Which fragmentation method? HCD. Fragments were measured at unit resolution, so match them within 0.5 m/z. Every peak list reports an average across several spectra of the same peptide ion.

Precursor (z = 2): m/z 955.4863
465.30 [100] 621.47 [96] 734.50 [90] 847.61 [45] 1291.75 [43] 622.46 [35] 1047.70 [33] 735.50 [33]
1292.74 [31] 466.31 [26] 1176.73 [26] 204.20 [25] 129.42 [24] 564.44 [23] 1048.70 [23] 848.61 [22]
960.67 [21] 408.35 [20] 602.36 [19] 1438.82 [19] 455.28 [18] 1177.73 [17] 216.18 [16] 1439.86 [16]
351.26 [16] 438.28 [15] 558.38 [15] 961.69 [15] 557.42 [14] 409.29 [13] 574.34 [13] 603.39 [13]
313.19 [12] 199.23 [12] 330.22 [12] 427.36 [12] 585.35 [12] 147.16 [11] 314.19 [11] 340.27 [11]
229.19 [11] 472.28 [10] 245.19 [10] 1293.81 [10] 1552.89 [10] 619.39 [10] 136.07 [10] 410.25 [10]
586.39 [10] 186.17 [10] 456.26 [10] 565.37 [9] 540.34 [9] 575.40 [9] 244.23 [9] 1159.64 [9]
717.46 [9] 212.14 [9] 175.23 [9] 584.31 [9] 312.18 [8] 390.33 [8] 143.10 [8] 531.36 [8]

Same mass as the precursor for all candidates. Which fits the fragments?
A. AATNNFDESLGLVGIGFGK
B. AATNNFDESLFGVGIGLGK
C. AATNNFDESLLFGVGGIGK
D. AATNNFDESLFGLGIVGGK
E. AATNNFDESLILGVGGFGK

AATNNFDESLILGVGGFGK, candidate E.

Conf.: 99%
Peak labels:
143.10: b2
147.16: y1
186.17: y2-18
204.20: y2
216.18: a3
244.23: b3
330.22: a4
340.27: b4-18
351.26: y3
390.33: y4-18
408.35: y4
455.28: b5-17
465.30: y5
466.31: y5 M+1
472.28: b5
564.44: y6
565.37: y6 M+1
602.36: b6-17
619.39: b6
621.47: y7
622.46: y7 M+1
717.46: y8-17 or b7-17
734.50: y8
735.50: y8 M+1
847.61: y9
848.61: y9 M+1
960.67: y10
961.69: y10 M+1
1047.70: y11
1048.70: y11 M+1
1159.64: b11-17
1176.73: y12
1177.73: y12 M+1
1291.75: y13
1292.74: y13 M+1
1438.82: y14
1439.86: y14 M+1
1552.89: y15